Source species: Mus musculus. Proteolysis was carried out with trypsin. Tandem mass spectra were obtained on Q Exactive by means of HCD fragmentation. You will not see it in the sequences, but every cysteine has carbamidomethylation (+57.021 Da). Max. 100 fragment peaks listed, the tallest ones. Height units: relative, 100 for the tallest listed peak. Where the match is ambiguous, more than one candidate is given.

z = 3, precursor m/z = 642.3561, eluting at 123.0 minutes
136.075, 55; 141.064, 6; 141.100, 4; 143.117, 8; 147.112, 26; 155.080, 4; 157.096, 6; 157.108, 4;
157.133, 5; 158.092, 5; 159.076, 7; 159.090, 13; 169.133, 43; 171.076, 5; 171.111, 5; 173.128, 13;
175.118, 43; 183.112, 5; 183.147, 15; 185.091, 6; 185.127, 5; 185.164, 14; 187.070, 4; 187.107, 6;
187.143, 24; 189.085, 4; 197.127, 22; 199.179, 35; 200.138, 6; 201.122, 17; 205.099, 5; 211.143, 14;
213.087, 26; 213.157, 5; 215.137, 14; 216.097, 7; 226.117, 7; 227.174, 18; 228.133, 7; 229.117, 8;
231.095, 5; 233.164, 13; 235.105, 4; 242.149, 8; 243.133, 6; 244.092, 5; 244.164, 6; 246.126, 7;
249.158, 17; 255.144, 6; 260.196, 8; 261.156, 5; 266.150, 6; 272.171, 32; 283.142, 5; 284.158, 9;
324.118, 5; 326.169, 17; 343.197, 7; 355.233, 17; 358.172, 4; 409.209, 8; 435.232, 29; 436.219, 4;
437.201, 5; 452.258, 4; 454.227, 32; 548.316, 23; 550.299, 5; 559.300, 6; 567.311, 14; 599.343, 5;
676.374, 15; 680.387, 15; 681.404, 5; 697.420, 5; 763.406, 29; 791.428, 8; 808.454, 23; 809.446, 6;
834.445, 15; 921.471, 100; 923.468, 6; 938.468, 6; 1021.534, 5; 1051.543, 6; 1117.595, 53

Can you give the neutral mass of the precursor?
That works out to 1924.046 Da: (m/z − 1.00728) × 3.

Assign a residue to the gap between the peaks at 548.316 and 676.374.
It works out to 128.058, which fits glutamine (Q) (residue mass 128.059).

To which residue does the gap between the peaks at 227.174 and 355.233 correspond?
For a gap of 128.059, the match is glutamine (Q), with residue mass 128.059.

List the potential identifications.
  LLQPDLQPVSASQLYPR (confidence 99%)

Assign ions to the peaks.
immonium Y: 136.075
internal SA-H2O: 141.064
y1-H2O: 157.108
y1-NH3: 158.092
internal SA: 159.076
internal PV-CO: 169.133
y1: 175.118
internal PD-CO: 185.091
internal VS: 187.107
internal PV: 197.127
a2: 199.179
internal DL-CO: 201.122
internal PD: 213.087
internal SQ: 216.097
internal QP: 226.117
b2: 227.174
internal DL: 229.117
internal LQ: 242.149
y2-NH3: 255.144
y4-NH3²⁺: 266.150
y2: 272.171
internal PVS: 284.158
internal PDL: 326.169
b3: 355.233
y7-NH3²⁺: 409.209
y3: 435.232
internal LQPD: 454.227
y4: 548.316
y10-H2O²⁺: 550.299
y10²⁺: 559.300
b5: 567.311
y5: 676.374
y6: 763.406
b7-NH3: 791.428
b7: 808.454
y7: 834.445
y8: 921.471
y10: 1117.595

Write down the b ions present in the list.
b2, b3, b5 and b7.

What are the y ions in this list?
y1, y2, y3, y4, y5, y6, y7, y8 and y10.

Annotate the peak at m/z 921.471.
The signal at m/z 921.471 corresponds to y8, namely the last 8 residues (SASQLYPR), charge 1+.